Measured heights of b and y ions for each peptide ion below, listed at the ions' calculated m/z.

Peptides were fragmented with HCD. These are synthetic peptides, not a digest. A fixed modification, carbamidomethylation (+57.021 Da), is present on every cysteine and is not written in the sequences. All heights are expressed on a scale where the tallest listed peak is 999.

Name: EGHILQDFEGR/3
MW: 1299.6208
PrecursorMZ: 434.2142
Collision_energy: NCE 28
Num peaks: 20
175.1190 70 y1
181.0951 3 y3++
232.1404 697 y2
254.6293 126 y4++
312.1428 15 y5++
324.1302 242 b3
339.6821 18 b6++
361.1830 999 y3
376.1721 5 y6++
397.1956 42 b7++
437.2143 246 b4
508.2514 635 y4
550.2984 273 b5
586.2964 10 y10++
623.2784 744 y5
678.3569 59 b6
751.3369 58 y6
793.3839 199 b7
864.4210 3 y7
940.4523 17 b8

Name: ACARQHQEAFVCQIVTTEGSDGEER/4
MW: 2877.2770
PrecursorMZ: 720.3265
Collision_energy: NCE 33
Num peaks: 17
175.1190 230 y1
304.1616 114 y2
490.2256 156 y4
491.2196 176 b8++
526.7382 280 b9++
600.2723 675 b10++
649.8066 379 b11++
692.2845 85 y6
729.8219 229 b12++
749.3060 322 y7
793.8512 535 b13++
850.3932 104 b14++
878.3486 999 y8
979.3963 132 y9
981.4319 84 b8
1080.4440 305 y10
1179.5125 139 y11

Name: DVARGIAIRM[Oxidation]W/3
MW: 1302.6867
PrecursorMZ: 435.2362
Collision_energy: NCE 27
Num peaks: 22
205.0972 13 y1
215.1026 78 b2
250.1348 4 b5++
306.6768 6 b6++
311.1625 17 y4++
342.1954 7 b7++
346.6811 24 y5++
352.1326 8 y2
442.2408 7 b4
476.7880 18 b9++
499.2623 54 b5
508.2337 120 y3
509.7844 24 y8++
545.3029 999 y9++
550.3057 28 b10++
594.8372 31 y10++
612.3464 87 b6
621.3177 117 y4
683.3835 78 b7
692.3549 153 y5
805.4389 3 y6
862.4604 10 y7

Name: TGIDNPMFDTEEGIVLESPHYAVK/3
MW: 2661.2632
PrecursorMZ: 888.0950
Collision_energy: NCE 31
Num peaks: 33
147.1128 318 y1
159.0764 119 b2
246.1812 90 y2
272.1605 194 b3
309.1739 34 y5++
317.2183 218 y3
387.1874 420 b4
401.2163 116 y7++
465.7376 49 y8++
480.2816 223 y4
501.2303 332 b5
522.2797 182 y9++
571.8138 117 y10++
598.2831 43 b6
617.3406 166 y5
628.3559 44 y11++
714.3933 676 y6
729.3236 135 b7
801.4254 788 y7
876.3920 136 b8
893.9465 62 y16++
930.4680 939 y8
967.4807 86 y17++
991.4189 132 b9
1043.5520 999 y9
1081.5273 476 y19++
1142.6205 882 y10
1221.5093 78 b11
1255.7045 89 y11
1312.7260 268 y12
1407.5732 288 b13
1441.7686 130 y13
1570.8112 86 y14

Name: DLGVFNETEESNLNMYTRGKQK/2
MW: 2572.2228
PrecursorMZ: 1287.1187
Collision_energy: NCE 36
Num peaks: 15
147.1128 11 y1
229.1183 450 b2
275.1714 38 y2
286.1397 999 b3
385.2082 178 b4
403.2664 14 y3
460.2878 55 y4
532.2766 15 b5
616.3889 47 y5
717.4366 68 y6
775.3621 21 b7
880.4999 72 y7
1011.5404 46 y8
1125.5834 66 y9
1238.6674 31 y10

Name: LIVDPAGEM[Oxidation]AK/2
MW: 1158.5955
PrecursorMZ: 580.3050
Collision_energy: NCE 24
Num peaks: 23
147.1128 9 y1
218.1499 7 y2
227.1754 999 b2
326.2438 139 b3
360.1733 366 y7++
365.1853 19 y3
417.6867 49 y8++
441.2708 230 b4
467.2209 86 y9++
494.2279 6 y4
523.7630 36 y10++
538.3235 7 b5
551.2494 47 y5
609.3607 11 b6
622.2865 38 y6
666.3821 3 b7
719.3392 706 y7
795.4247 4 b8
834.3662 409 y8
933.4346 794 y9
942.4601 2 b9
1013.4972 3 b10
1046.5187 20 y10

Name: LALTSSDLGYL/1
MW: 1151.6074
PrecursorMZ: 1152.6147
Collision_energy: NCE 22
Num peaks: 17
295.1652 9 y2
298.2125 15 b3
352.1867 10 y3
399.2602 52 b4
465.2708 20 y4
486.2922 33 b5
573.3243 50 b6
580.2977 24 y5
667.3297 91 y6
688.3512 593 b7
754.3618 134 y7
801.4352 636 b8
855.4094 163 y8
858.4567 543 b9
968.4935 147 y9
1021.5201 999 b10
1039.5306 17 y10

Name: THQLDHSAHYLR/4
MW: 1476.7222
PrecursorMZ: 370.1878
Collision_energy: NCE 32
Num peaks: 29
175.1190 469 y1
226.1368 60 y3++
239.1139 448 b2
288.2030 682 y2
294.6663 426 y4++
330.1848 68 y5++
333.4983 34 y8+++
366.6748 61 b6++
367.1725 239 b3
371.1930 9 y9+++
373.7008 186 y6++
410.1908 45 b7++
442.2303 168 y7++
445.7094 17 b8++
451.2664 999 y3
459.5655 19 y11+++
480.2565 35 b4
499.7438 73 y8++
556.2858 28 y9++
588.3253 264 y4
595.2834 74 b5
652.3126 7 b11++
659.3624 187 y5
732.3423 7 b6
746.3944 286 y6
819.3744 8 b7
883.4533 22 y7
890.4115 10 b8
998.4802 15 y8